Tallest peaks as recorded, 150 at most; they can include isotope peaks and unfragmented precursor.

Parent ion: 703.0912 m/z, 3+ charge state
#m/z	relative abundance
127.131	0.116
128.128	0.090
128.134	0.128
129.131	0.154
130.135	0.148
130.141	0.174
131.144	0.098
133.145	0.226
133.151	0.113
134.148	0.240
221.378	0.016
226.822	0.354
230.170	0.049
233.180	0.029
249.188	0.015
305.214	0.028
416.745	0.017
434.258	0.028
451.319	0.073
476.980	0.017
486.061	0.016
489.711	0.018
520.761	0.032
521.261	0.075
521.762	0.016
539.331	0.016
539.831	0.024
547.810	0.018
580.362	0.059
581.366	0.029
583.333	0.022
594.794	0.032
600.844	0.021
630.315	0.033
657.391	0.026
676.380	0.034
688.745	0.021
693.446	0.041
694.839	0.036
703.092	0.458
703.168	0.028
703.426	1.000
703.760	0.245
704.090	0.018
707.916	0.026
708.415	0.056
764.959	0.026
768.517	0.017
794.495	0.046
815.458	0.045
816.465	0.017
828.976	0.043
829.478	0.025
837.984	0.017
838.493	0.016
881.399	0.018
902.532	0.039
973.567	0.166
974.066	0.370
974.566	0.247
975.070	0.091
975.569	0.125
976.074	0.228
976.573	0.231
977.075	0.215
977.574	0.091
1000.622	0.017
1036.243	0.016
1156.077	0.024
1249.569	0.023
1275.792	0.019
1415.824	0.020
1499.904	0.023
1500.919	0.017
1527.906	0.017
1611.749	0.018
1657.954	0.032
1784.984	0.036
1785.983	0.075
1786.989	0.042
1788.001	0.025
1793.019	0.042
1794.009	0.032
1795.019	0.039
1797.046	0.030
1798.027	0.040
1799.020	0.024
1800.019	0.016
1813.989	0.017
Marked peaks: 451.319 = y1 | 580.362 = y2 | 693.446 = y3 | 794.495 = y4 | 1275.792 = y9 | 434.258 = b1 | 676.380 = b3 | 416.745 = b4(2+) | 600.844 = b8(2+) | 657.391 = b9(2+) | 707.916 = b10(2+) | 1527.906 = b11 | 828.976 = b12(2+) | 815.458 = b4-17 | 1499.904 = a11 | 703.092 = precursor(3+) | 305.214 = whole tag | 127.131 = tag reporter | 128.128 = tag reporter | 128.134 = tag reporter | 129.131 = tag reporter | 130.135 = tag reporter | 130.141 = tag reporter | 131.144 = tag reporter | 133.145 = tag reporter | 133.151 = tag reporter | 134.148 = tag reporter | 581.366 = y2 13C | 703.426 = precursor(3+) 13C | 703.760 = precursor(3+) 13C2 | 704.090 = precursor(3+) 13C3 | 816.465 = b4-17 13C | 829.478 = b12(2+) 13C | 1500.919 = a11 13C
First choice: [+304.2071]-EIERPVTALTIEK[+304.2071]
P(correct): 0.99
Other contenders: none found
Modifications: a TMTpro tag on the N-terminus and a TMTpro tag on K13 | Chemical formula: C82[13C]14H165N19[15N]4O28 | Monoisotopic mass: 2106.2546 Da | Error: -1.3 ppm | Bond coverage: 8 of 12 | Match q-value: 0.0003 | From protein: Branched-chain amino acid transport system substrate-binding protein (livJ, Q6MGQ1)

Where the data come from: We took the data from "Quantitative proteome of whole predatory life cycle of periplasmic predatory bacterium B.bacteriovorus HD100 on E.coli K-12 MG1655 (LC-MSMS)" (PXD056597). The sample under study is from Bdellovibrio bacteriovorus HD100. Recorded for this sample: strain: HD100 and K-12 MG1655; material: cell pellet; genotype: wild type; medium: Ca/HEPES buffer. Proteins were subjected to digestion with trypsin. Acquired on Orbitrap Fusion Lumos.